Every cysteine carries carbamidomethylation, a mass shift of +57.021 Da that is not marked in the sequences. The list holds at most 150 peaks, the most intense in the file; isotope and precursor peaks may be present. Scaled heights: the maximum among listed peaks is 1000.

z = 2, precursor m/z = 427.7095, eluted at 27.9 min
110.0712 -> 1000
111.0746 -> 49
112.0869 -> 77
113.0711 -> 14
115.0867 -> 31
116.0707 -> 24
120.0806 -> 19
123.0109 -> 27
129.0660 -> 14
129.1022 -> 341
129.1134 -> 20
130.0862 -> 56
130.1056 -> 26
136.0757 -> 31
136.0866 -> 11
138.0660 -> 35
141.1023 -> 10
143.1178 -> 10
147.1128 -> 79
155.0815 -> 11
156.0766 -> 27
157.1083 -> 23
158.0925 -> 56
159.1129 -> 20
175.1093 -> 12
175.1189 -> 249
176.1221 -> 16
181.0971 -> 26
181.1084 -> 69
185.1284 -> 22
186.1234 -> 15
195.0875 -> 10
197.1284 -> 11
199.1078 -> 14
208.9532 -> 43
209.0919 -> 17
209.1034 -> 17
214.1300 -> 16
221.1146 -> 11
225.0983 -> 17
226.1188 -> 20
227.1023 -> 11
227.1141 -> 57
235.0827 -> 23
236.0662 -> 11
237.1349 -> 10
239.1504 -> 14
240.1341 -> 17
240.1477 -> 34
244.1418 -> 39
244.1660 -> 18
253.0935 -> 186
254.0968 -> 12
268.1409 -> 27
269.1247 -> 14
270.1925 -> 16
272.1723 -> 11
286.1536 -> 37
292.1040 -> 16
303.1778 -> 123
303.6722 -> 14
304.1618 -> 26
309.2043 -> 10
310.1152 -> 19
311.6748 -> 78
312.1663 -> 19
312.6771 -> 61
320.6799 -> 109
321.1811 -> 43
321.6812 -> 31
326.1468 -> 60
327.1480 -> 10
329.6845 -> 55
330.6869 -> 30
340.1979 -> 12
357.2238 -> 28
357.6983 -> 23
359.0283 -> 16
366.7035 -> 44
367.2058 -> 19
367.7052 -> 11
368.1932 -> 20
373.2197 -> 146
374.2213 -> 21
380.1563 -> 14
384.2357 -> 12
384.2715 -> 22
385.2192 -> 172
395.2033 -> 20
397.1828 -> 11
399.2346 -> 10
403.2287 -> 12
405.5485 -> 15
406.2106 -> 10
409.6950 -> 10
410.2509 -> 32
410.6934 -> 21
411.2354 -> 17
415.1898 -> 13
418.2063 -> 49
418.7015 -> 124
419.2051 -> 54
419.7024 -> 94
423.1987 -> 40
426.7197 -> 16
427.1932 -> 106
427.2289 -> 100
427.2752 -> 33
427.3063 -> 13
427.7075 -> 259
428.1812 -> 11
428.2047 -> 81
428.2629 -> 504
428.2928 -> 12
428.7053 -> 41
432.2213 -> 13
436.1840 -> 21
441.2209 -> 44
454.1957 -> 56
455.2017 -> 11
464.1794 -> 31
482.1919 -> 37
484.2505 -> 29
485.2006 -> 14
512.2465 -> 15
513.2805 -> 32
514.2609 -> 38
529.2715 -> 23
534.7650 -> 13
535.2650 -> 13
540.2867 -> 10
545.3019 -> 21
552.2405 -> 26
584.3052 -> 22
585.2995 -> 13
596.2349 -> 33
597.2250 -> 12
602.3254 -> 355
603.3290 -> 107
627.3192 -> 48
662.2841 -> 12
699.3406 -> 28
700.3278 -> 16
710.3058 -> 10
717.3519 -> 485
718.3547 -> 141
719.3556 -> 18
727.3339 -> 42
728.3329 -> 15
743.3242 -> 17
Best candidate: HDGLEQR
How sure: 99%
PTMs: none
Chemical formula: C34H55N13O13
Precursor mass error: +0.3 ppm
Intensity explained: 46%
Backbone bonds with an ion: 6 of 6
Observed mass: 853.404 Da
Annotated peaks: 110.07 [H immonium]; 111.07 [H immonium isotope]; 112.09 [R-NH3 immonium]; 129.11 [R immonium]; 157.11 [y1-H2O]; 158.09 [y1-NH3]; 175.12 [y1]; 176.12 [y1 isotope]; 225.10 [a2]; 235.08 [b2-H2O]; 253.09 [b2]; 254.10 [b2 isotope]; 286.15 [y2-NH3]; 292.10 [b3-H2O]; 303.18 [y2]; 310.12 [b3]; 395.20 [a4]; 415.19 [y3-NH3]; 418.70 [precursor-H2O 2+]; 419.21 [precursor-H2O 2+ isotope]; 423.20 [b4]; 427.71 [precursor 2+]; 432.22 [y3]; 545.30 [y4]; 552.24 [b5]; 585.30 [y5-NH3]; 602.33 [y5]; 603.33 [y5 isotope]; 662.28 [b6-H2O]; 699.34 [y6-H2O]; 700.33 [y6-NH3]; 717.35 [y6]; 718.35 [y6 isotope]; 719.36 [y6 2nd isotope]

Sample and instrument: Peptides were generated by digestion with trypsin. Acquired on Orbitrap Exploris 480 with HCD.